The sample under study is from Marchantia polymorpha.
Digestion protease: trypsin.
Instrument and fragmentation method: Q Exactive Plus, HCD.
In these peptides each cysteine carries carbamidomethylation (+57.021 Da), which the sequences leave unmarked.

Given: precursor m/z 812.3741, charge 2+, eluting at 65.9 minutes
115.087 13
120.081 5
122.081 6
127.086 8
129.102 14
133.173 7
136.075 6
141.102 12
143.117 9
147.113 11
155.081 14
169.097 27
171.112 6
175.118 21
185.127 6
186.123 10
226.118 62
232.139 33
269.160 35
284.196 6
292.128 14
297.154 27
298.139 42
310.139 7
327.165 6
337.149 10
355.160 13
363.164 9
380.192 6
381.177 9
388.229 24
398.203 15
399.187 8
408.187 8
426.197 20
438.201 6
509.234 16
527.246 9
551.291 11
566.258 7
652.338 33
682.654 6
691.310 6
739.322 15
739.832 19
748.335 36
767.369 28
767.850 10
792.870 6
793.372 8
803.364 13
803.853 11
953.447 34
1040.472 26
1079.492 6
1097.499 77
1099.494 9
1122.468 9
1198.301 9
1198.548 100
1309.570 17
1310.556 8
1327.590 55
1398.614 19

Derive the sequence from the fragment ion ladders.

A neutral mass of 1622.734 Da follows from the precursor at m/z 812.3741 with charge 2+.

With water plus a proton (19.018) as the starting point, the y ladder from the C-terminus reads:
y1 175.118: +156.100 = R
y2 232.139: +57.021 = G
y ion 388.229: +156.090 = possibly R, or G + V (order not shown)
y ion 551.291: +163.062 = Y
y ion 652.338: +101.047 = T
y ion 767.369: +115.031 = D
y ion 953.447: +186.078 = W
y ion 1040.472: +87.025 = S
y ion 1097.499: +57.027 = G
y ion 1198.548: +101.049 = T
y ion 1327.590: +129.042 = E
y ion 1398.614: +71.024 = A
Gap between the last y ion and the whole peptide (MH+): 225.13 = possibly P + Q (order not shown)

Take a proton (1.007) as the start and read the b series from the N-terminus:
b ion 226.118: +225.111 = possibly P + Q (order not shown)
b ion 297.154: +71.036 = A
b ion 426.197: +129.043 = E
b ion 527.246: +101.049 = T

Reading, N- to C-terminus: <225.111>AETGSWDTY<156.090>GR (unresolved stretches are given as masses).

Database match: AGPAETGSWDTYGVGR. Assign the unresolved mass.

AGP weighs 225.111, for the gap of 225.111.
GV weighs 156.090, for the gap of 156.090.
Its calculated mass is 1622.732 Da, and the precursor gives 1622.734.

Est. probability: 0.99
Matched peaks: 1198.548 y11, 1097.499 y10, 226.118 b3, 1327.590 y12, 298.139 internal PAE, 748.335 y14^2+, 269.160 a4, 953.447 y8, 652.338 y6, 232.139 y2, 767.369 y7, 297.154 b4, 169.097 internal PA, 1040.472 y9, 388.229 y4, 175.118 y1, 426.197 b5, 739.832 y14-17^2+, 1398.614 y13, 1309.570 y12-18, 509.234 b6-18, 398.203 a5, 155.081 internal GP, 803.364 p-18^2+, 355.160 internal GPAE, 141.102 internal PA-28, 803.853 p-17^2+, 551.291 y5, 767.850 y15-18^2+, 527.246 b6, 127.086 internal GP-28, 399.187 internal PAET, 408.187 b5-18, 1310.556 y12-17, 566.258 b7-18, 136.075 imm. Y, 691.310 y13-17^2+, 1079.492 y10-18